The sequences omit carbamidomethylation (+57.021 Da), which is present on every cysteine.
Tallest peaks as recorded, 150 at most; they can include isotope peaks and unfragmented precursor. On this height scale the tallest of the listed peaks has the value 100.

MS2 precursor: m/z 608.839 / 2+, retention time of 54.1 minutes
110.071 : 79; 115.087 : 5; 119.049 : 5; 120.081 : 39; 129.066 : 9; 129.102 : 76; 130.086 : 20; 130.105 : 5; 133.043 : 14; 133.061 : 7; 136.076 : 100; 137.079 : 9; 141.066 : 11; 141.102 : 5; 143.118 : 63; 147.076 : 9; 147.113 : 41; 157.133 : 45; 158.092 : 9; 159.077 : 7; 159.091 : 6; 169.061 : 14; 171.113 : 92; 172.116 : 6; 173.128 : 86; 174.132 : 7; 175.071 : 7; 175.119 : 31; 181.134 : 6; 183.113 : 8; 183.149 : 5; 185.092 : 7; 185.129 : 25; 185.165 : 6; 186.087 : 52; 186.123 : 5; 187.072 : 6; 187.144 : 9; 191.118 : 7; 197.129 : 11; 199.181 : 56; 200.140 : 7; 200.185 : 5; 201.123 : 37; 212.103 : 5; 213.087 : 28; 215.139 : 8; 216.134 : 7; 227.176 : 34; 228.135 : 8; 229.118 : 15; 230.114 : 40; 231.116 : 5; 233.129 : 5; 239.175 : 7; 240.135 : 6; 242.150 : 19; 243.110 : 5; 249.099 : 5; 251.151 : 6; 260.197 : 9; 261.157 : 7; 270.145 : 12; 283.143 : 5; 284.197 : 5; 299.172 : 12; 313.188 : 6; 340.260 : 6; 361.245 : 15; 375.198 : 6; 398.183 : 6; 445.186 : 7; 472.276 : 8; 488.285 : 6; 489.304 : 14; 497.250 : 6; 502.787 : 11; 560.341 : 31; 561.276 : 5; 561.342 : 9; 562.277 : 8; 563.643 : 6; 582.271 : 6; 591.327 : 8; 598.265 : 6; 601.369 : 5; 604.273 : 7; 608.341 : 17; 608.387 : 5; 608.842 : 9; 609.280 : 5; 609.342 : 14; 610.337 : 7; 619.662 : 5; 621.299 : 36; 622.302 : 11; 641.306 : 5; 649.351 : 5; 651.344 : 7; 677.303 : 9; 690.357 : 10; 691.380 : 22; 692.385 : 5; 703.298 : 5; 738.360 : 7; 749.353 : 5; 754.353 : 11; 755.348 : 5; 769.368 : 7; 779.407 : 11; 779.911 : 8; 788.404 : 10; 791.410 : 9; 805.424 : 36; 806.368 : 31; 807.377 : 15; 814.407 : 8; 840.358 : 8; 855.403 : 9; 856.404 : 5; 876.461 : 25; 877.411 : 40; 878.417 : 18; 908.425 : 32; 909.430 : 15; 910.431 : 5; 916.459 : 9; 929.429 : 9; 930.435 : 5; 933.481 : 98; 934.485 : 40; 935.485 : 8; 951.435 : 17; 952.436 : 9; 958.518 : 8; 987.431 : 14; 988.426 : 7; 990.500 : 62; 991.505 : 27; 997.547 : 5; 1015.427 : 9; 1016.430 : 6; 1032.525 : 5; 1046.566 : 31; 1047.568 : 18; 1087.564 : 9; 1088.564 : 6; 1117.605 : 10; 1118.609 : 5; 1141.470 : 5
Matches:
1. VALGANMAQTIK (near certain)
Modified residues: none
Molecular formula: C52H93N15O16S
Monoisotopic mass: 1215.6645 Da
Matched intensity: 31%
Cleavages seen: 11 of 11
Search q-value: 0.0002
Neutral mass: 1215.663 Da
Assignments:
- 933.481: y9
- 171.113: b2
- 129.102: y1-H2O
- 143.118: a2
- 147.113: y1
- 934.485: y9 iso1
- 805.424: y7
- 560.341: y5
- 1046.566: y10
- 876.461: y8
- 691.380: y6
- 130.086: y1-NH3
- 242.150: ALG internal
- 1047.568: y10 iso1
- 361.245: y3
- 489.304: y4
- 788.404: y7-NH3
- 1117.605: y11
- 260.197: y2
- 916.459: y9-NH3
- 608.842: precursor++
- 561.342: y5 iso1
- 472.276: y4-NH3
- 935.485: y9 iso2
- 445.186: NMAQ internal
- 172.116: b2 iso1
- 313.188: ALGA internal
- 1118.609: y11 iso1
- 692.385: y6 iso1
- 284.197: b3
- 130.105: y1-H2O iso1
- 243.110: GAN internal

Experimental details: Digestion enzyme: trypsin. Instrument: Orbitrap Exploris 480; fragmentation: HCD.